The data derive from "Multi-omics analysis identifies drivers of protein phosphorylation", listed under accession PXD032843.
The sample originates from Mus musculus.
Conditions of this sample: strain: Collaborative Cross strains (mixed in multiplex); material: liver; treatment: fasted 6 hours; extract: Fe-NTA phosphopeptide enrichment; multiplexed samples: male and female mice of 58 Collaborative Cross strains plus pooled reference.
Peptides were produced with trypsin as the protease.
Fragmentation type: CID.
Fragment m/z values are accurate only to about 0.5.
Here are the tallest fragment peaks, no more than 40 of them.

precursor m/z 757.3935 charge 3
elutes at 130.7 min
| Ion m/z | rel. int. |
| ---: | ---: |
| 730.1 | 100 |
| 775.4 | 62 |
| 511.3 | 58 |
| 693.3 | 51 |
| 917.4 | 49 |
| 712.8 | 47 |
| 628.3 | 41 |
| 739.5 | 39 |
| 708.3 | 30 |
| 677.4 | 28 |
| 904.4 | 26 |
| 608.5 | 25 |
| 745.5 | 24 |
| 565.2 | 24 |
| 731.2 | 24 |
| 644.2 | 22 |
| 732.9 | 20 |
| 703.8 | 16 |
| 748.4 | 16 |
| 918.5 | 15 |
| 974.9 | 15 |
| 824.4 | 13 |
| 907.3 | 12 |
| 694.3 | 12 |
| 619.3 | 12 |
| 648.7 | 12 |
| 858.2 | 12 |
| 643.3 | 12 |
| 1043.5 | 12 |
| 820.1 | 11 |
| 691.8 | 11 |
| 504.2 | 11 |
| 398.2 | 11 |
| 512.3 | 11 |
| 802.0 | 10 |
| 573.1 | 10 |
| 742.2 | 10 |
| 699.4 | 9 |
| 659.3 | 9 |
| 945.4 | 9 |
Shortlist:
1. [TMT6plex]-PALPLPVGS[Phospho]PSSQPESLER - 95%
Mods: a TMT 6/10/11-plex tag on the N-terminus and phosphorylation on S9 | Elemental formula: C94[13C]4H162N24[15N]O34P | Error: +1.3 ppm | Share of listed intensity explained: 52% | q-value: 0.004 | Protein match: 2-(3-amino-3-carboxypropyl)histidine synthase subunit 2 (Dph2, Q9CR25) | Location: 180-198 | Order taken from the database: P1-A2, P6-V7, P10-S11, P14-E15, S16-R19
Interpreted peaks: 504.2 y(4) | 730.1 y(6) | 858.2 y(7) | 945.4 y(8) | 565.2 y(10)(2+) | 648.7 y(11)(2+) | 677.4 y(12)(2+) | 775.4 y(14)(2+) | 398.2 b(2) | 511.3 b(3) | 608.5 b(4) | 917.4 b(7) | 628.3 y(12)-H3PO4(2+) | 512.3 b(3) 13C | 731.2 y(6) 13C | 918.5 b(7) 13C